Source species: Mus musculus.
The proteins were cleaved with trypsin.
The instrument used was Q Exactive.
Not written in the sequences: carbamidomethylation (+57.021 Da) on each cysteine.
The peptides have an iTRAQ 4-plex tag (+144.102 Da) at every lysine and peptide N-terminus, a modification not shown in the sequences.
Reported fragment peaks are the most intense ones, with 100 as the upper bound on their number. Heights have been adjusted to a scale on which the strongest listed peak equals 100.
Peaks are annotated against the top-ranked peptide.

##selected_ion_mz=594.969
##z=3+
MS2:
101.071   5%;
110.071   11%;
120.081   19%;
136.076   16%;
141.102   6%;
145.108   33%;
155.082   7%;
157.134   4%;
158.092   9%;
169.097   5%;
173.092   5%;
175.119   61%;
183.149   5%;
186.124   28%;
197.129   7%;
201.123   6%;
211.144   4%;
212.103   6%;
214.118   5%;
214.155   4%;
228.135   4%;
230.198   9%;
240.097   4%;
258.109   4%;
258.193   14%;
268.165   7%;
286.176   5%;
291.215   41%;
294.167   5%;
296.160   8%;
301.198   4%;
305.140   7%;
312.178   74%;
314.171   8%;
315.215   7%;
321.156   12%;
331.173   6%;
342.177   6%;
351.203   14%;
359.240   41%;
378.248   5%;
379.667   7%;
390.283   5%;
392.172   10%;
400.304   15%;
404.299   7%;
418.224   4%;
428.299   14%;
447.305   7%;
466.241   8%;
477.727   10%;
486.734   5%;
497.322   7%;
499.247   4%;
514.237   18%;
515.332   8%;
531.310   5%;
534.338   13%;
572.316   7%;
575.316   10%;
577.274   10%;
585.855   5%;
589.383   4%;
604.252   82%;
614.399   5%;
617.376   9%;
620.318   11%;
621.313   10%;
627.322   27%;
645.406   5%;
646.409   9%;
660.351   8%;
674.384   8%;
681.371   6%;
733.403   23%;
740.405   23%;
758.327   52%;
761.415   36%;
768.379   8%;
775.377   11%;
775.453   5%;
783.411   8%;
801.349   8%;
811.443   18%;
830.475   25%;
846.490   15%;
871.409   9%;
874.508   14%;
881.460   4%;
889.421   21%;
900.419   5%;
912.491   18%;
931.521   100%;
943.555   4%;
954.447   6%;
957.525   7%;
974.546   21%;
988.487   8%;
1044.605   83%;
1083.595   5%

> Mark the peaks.
H immonium 110.071
intact tag 145.108
y(1)-17 158.092
y(1) 175.119
internal PGL 268.165
internal LTA 286.176
y(2)-18 294.167
b(1) 305.140
y(2) 312.178
b(2) 392.172
y(4) 514.237
b(4) 604.252
y(5) 627.322
y(6) 740.405
b(6) 758.327
y(7) 811.443
b(7) 871.409
y(8) 912.491
b(8)-18 954.447

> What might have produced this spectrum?
CSPDPGLTALLSDHR
Probability: 99%

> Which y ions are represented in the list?
y1, y2, y4, y5, y6, y7 and y8.

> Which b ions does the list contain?
b1, b2, b4, b6 and b7.

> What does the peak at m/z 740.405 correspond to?
Assignment for m/z 740.405: y(6), i.e. the last 6 residues (LLSDHR), charge 1+.

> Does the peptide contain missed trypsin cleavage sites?
No.